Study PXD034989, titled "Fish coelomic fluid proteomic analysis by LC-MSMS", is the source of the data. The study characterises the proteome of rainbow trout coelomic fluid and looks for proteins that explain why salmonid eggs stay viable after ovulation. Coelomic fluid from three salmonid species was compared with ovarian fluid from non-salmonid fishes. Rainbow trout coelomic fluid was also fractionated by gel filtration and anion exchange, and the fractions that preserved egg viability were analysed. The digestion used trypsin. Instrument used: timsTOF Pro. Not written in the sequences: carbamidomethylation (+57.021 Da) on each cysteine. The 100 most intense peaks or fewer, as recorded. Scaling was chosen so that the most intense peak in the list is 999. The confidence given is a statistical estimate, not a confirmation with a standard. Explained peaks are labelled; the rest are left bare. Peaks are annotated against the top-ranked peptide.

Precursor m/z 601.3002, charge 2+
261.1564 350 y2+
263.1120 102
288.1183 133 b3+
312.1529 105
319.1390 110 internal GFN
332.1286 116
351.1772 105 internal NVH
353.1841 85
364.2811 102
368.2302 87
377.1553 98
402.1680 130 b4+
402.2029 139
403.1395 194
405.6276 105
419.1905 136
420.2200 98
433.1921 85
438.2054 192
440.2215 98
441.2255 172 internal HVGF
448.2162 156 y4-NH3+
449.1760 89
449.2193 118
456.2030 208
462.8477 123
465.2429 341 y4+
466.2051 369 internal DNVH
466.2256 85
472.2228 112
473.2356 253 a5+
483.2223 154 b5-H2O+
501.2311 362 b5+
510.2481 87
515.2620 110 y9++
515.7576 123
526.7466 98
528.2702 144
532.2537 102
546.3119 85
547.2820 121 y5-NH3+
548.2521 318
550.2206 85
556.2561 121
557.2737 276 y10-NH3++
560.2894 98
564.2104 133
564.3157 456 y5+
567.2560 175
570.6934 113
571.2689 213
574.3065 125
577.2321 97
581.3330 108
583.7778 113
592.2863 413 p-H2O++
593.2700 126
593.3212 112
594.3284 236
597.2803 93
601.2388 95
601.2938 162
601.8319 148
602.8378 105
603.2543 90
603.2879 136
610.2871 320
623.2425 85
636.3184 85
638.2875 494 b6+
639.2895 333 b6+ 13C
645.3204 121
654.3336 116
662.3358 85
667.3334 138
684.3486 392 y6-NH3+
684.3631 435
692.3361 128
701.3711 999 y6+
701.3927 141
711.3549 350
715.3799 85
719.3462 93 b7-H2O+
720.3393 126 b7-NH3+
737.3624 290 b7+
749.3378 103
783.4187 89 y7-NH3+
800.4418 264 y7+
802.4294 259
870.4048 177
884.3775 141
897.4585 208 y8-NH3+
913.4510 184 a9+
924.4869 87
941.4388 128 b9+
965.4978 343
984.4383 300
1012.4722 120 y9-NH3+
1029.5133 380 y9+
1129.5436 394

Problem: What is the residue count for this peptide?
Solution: It contains 11 residues.

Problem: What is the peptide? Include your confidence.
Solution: ATDNVHVGFNK
Estimated confidence: 99%
Also possible: none in contention

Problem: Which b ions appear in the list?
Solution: b3, b4, b5, b6, b7 and b9.